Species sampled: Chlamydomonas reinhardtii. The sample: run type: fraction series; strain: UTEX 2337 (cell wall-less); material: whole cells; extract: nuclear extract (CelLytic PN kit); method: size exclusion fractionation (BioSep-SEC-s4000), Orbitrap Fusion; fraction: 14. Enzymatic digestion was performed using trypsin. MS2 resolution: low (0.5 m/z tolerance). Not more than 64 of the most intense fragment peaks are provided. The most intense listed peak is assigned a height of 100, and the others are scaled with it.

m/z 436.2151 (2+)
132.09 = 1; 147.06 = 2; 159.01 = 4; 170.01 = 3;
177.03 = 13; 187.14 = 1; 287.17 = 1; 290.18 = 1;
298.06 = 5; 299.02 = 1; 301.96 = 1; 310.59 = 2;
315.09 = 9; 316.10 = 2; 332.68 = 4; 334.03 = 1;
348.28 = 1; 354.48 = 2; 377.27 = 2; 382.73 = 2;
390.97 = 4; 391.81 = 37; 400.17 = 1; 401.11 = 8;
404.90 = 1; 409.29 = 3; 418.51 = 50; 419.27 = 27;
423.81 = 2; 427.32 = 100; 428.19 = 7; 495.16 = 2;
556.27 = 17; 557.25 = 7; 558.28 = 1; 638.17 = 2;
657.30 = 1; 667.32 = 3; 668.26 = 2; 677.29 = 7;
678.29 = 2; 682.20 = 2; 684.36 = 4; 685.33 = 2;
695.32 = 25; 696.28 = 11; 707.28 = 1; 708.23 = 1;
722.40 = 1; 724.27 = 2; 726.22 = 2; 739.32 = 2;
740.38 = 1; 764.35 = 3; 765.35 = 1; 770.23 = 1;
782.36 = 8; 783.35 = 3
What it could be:
- FM[Oxidation]VTSISA	0.99
Modified residues: oxidation on M2 | Monoisotopic mass: 870.4157 Da | Matched intensity: 45% | Bond coverage: 4 of 7 | From protein: Uncharacterized protein (CHLRE_06g299000v5, A8IP00) | Taxon: Chlamydomonas reinhardtii | Stretches of unproven order: M2-T4, S5-I6
Peaks accounted for:
132.09 = 1 (unknown); 147.06 = 2 (unknown); 159.01 = 4 (y2-H2O); 170.01 = 3 (unknown);
177.03 = 13 (y2); 187.14 = 1 (unknown); 287.17 = 1 (unknown); 290.18 = 1 (unknown);
298.06 = 5 (unknown); 299.02 = 1 (unknown); 301.96 = 1 (unknown); 310.59 = 2 (unknown);
315.09 = 9 (unknown); 316.10 = 2 (unknown); 332.68 = 4 (unknown); 334.03 = 1 (unknown);
348.28 = 1 (unknown); 354.48 = 2 (unknown); 377.27 = 2 (y4); 382.73 = 2 (unknown);
390.97 = 4 (unknown); 391.81 = 37 (unknown); 400.17 = 1 (unknown); 401.11 = 8 (unknown);
404.90 = 1 (unknown); 409.29 = 3 (unknown); 418.51 = 50 (unknown); 419.27 = 27 (unknown);
423.81 = 2 (unknown); 427.32 = 100 (prec-H2O²⁺); 428.19 = 7 (unknown); 495.16 = 2 (unknown);
556.27 = 17 (unknown); 557.25 = 7 (unknown); 558.28 = 1 (unknown); 638.17 = 2 (unknown);
657.30 = 1 (unknown); 667.32 = 3 (a6); 668.26 = 2 (unknown); 677.29 = 7 (b6-H2O);
678.29 = 2 (b6-H2O iso1); 682.20 = 2 (unknown); 684.36 = 4 (unknown); 685.33 = 2 (unknown);
695.32 = 25 (b6); 696.28 = 11 (b6 iso1); 707.28 = 1 (unknown); 708.23 = 1 (unknown);
722.40 = 1 (unknown); 724.27 = 2 (y7); 726.22 = 2 (unknown); 739.32 = 2 (unknown);
740.38 = 1 (unknown); 764.35 = 3 (b7-H2O); 765.35 = 1 (b7-H2O iso1); 770.23 = 1 (unknown);
782.36 = 8 (b7); 783.35 = 3 (b7 iso1)